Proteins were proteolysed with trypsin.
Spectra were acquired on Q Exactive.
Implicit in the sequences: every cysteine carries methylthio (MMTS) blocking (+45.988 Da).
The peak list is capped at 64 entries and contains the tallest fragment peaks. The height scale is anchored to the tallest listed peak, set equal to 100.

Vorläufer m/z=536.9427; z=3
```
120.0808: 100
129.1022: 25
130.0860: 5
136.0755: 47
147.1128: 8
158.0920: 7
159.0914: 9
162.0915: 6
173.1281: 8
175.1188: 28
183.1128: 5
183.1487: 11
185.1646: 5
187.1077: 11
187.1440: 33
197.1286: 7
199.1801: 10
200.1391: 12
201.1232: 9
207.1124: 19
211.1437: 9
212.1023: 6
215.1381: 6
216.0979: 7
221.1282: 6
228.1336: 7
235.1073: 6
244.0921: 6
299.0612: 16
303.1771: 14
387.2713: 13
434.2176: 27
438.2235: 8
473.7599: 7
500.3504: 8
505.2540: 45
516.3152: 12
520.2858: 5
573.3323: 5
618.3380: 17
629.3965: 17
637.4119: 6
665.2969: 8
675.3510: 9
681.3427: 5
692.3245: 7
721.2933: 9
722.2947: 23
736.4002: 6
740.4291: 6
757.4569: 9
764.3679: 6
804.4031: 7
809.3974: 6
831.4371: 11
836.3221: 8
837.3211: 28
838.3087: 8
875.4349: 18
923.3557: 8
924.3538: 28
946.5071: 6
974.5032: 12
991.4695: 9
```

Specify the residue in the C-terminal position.
R (arginine).

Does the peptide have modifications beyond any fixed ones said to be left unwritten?
Nope.

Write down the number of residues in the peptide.
15 amino acid residues.

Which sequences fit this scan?
YKDIGDLGEIAMGAR
Confidence in the match: 0.90

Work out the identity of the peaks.
m/z 175.1188: y1
m/z 303.1771: y3
m/z 434.2176: y4
m/z 505.2540: y5
m/z 618.3380: y6
m/z 804.4031: y8
m/z 692.3245: b6
m/z 991.4695: b9
m/z 158.0920: y1-NH3
m/z 136.0755: imm Y

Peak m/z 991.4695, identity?
The peak at m/z 991.4695 is assigned to b9, which represents the first 9 residues (YKDIGDLGE), charge 1+.